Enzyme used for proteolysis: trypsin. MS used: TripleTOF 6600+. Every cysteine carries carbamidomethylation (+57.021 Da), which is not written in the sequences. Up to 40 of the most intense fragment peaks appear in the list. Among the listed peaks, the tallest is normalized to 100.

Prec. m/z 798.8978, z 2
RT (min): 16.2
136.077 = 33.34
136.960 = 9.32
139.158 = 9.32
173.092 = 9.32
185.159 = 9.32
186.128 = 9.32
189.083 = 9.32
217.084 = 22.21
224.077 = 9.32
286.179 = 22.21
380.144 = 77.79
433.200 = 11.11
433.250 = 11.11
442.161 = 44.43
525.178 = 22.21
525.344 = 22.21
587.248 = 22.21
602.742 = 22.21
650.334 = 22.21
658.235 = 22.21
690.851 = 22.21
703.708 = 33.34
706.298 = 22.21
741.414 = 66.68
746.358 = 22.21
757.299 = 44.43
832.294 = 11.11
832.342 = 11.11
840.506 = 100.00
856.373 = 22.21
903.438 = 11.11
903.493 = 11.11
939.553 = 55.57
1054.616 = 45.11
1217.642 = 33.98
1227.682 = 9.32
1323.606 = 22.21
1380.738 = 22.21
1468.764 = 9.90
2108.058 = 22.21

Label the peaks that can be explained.
y4	525.344
y6 +SE	741.414
y7 +V	840.506
y8 +V	939.553
y10 +YD	1217.642
y11 +Y	1380.738
y11²⁺	690.851
b2 +SE	217.084
b3 +Y	380.144
b5 +YD	658.235
b6 +V	757.299
b7 +V	856.373
internal YYD	442.161
imm Y	136.077

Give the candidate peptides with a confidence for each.
SEYYDVVSEIHKK
Match probability: 0.99

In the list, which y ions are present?
y4, y6, y7, y8, y10 and y11.

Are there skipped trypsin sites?
1, C-terminal to K12.

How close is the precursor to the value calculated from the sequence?
Calculated m/z 798.8988 implies an error of -1.3 ppm.